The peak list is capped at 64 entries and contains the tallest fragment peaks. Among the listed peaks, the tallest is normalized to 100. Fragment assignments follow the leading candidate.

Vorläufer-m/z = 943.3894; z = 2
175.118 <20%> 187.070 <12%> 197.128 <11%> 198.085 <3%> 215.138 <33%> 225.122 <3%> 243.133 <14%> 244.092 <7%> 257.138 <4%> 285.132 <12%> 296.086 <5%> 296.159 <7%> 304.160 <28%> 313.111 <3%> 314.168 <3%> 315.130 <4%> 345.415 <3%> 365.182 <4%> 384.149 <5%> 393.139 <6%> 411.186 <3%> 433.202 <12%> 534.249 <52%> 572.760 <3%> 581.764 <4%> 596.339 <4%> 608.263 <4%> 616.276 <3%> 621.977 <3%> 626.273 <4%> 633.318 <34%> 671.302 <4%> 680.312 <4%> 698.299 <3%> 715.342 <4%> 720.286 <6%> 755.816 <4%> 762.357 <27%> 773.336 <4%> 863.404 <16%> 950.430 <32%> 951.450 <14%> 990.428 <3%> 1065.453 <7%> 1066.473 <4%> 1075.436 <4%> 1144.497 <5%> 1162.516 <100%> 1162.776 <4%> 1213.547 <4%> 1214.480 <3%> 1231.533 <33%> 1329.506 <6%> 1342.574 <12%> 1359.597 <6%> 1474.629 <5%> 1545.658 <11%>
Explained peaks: 1162.516 y10; 534.249 y4; 633.318 y5; 215.138 a2; 1231.533 y11-H3PO4; 950.430 y8; 304.160 y2; 762.357 y6; 175.118 y1; 863.404 y7; 243.133 b2; 433.202 y3; 187.070 internal-AN[+0.9840]; 1545.658 y14-H3PO4; 244.092 internal-N[+0.9840]Q; 1065.453 y9; 296.159 b3-H2O; 1329.506 y11; 1359.597 y12-H3PO4; 720.286 y12-H2O++; 1474.629 y13-H3PO4; 1144.497 y10-H2O; 1066.473 y9 isotope; 626.273 b6-H3PO4; 581.764 y10++; 773.336 y14-H3PO4++; 315.130 internal-AN[+0.9840]Q; 314.168 b3; 572.760 y10-H2O++; 411.186 b4-H2O; 225.122 b2-H2O
Call: EIAN[+0.9840]QS[+79.9663]PDSTEVTEER 0.98
Theoretical neutral mass: 1884.7626 Da
Intensity explained: 79%
Residues the ladder does not order: E1-I2, N4-Q5

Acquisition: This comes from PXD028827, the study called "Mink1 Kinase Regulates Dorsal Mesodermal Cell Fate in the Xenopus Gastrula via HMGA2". The origin of the sample is Xenopus tropicalis. The sample: material: whole embryo lysate, soluble fraction; genotype: mink1 crispant; treatment: Cas9 with mink1 sgRNA injection; time: stage 12. Tandem mass spectra were obtained on LTQ Orbitrap Elite.